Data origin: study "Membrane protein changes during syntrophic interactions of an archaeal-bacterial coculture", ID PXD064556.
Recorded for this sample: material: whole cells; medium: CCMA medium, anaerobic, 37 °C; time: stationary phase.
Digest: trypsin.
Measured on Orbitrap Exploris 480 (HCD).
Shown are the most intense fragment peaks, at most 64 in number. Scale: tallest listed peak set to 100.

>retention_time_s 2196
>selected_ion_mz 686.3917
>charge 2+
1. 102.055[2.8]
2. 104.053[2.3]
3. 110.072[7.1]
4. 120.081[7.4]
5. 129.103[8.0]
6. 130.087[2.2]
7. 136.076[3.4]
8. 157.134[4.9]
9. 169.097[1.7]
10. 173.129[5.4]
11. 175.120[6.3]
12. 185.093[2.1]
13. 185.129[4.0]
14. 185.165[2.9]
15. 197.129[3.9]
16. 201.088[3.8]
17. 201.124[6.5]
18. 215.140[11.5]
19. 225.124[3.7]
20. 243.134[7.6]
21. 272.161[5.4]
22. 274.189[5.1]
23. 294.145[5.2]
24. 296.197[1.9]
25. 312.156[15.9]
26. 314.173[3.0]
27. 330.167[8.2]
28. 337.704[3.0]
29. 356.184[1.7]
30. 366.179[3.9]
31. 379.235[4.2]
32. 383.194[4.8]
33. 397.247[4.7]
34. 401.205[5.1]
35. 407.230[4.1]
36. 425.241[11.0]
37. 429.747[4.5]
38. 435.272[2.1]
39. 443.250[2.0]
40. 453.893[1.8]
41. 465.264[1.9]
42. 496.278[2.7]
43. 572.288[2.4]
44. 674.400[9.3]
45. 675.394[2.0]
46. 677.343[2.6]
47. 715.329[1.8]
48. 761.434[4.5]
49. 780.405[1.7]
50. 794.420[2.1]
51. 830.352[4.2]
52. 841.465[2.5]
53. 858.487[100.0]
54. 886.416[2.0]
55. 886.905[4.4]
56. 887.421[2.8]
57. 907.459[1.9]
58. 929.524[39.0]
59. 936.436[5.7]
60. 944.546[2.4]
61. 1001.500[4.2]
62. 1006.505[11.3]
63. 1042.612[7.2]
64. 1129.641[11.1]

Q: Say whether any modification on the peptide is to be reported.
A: The answer is no.

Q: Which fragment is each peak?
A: 175.120 y1 +R, 435.272 y3 +LF, 674.400 y6 +PAA, 337.704 y6^2, 761.434 y7 +S, 858.487 y8 +P, 429.747 y8^2, 929.524 y9 +A, 465.264 y9^2, 1042.612 y10 +I, 1129.641 y11 +S, 243.134 b2 +EL, 330.167 b3 +S, 443.250 b4 +I, 841.465 y8-17, 225.124 b2-18, 312.156 b3-18, 425.241 b4-18, 496.278 b5-18, 102.055 a1, 215.140 a2, 157.134 int IA-28, 169.097 int AP, 173.129 int LS-28, 185.093 int PS, 185.129 int IA, 201.124 int LS, 272.161 int SIA, 120.081 immonium F

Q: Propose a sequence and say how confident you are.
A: ELSIAPSPAALFR
Est. probability: 99%
Could also be: n/a